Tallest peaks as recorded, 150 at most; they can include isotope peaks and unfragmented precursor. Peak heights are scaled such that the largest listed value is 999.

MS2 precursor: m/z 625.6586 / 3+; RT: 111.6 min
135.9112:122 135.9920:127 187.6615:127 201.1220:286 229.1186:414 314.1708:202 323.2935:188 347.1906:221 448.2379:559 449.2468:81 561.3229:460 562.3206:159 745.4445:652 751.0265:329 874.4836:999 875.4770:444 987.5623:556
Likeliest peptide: VEISDESQLEALLTAEK
Est. probability: 45%
Could also be: VEISDESQIEALLTAEK, 45%
Observed mass: 1873.954 Da
Explained peaks under the best match: a2+ = 201.1220, b2+ = 229.1186, int(LEA) = 314.1708, y3+ = 347.1906, y4+ = 448.2379, y5+ = 561.3229, y7+ = 745.4445, y8+ = 874.4836, y9+ = 987.5623

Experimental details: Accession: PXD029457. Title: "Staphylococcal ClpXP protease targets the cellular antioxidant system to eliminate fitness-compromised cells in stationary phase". Biological source: Staphylococcus aureus. The study asks how Staphylococcus aureus maintains population fitness in stationary phase after growth with excess glucose, proposing that acetate-induced protein damage triggers ClpXP-dependent cell death by degrading antioxidant capacity. Proteomes of a clpP mutant and wild type were compared in stationary phase, with three biological replicates per group. Proteins were digested with trypsin. Data acquired on Orbitrap Fusion Lumos.